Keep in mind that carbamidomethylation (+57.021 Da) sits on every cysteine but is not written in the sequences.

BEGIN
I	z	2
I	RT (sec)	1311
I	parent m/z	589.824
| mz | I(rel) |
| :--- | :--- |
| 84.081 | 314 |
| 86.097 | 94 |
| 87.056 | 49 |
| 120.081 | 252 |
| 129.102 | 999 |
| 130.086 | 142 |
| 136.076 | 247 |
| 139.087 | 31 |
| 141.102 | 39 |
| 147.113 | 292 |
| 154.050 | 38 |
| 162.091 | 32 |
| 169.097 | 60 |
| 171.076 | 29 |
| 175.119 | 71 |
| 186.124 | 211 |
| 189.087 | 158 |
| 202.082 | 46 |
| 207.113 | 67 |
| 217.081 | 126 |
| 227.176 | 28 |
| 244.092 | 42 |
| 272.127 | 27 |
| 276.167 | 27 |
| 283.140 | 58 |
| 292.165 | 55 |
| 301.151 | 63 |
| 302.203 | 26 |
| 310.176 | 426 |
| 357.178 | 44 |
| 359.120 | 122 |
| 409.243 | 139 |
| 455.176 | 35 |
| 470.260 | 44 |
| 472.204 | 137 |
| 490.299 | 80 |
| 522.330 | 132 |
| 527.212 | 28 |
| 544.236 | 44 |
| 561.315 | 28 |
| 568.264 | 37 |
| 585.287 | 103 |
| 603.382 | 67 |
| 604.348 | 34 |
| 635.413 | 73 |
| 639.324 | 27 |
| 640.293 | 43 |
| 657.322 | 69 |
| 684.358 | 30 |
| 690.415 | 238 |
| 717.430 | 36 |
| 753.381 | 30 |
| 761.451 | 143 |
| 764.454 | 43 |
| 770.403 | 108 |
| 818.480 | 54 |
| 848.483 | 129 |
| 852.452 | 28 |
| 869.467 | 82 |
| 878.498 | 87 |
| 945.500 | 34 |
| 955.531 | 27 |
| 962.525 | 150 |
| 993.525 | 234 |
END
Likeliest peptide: GKDNEILVYK
Certainty: confident
Elemental formula: C53H87N13O17
Theoretical neutral mass: 1177.6343 Da
Share of listed intensity explained: 68%
Bonds covered: 9 of 9
Measured neutral mass: 1177.633 Da
Fragment assignments: y1-H2O = 129.102; y2 = 310.176; immonium K-NH3 = 84.081; y1 = 147.113; immonium Y = 136.076; y8 = 993.525; b2 = 186.124; y1-NH3 = 130.086; y3 = 409.243; int DNEI = 472.204; y4 = 522.330; int DNE = 359.120; b7 = 770.403; immonium L/I = 86.097; y7 = 878.498; b8 = 869.467; y5 = 635.413; b6 = 657.322; b3 = 301.151; b2-NH3 = 169.097; b3-H2O = 283.140; y2-H2O = 292.165; immonium N = 87.056; int NEI = 357.178; int NEIL = 470.260; b5 = 544.236; y6 = 764.454; b6-NH3 = 640.293; int NE = 244.092; b7-NH3 = 753.381; b8-NH3 = 852.452; int IL = 227.176; b5-NH3 = 527.212; y9^2+ = 561.315

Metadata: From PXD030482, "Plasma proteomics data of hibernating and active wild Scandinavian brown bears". This sample is of Ursus arctos arctos origin. Plasma proteomics of wild subadult Scandinavian brown bears sampled during hibernation (winter) and in the active state (summer). Paired winter and summer samples from the same bears allow identification of proteins linked to hibernation physiology. Experimental condition: material: blood plasma (EDTA); extract: 50K MWCO filter permeate. Proteolysis was carried out with trypsin. Precursors were fragmented using HCD; instrument: Q Exactive HF.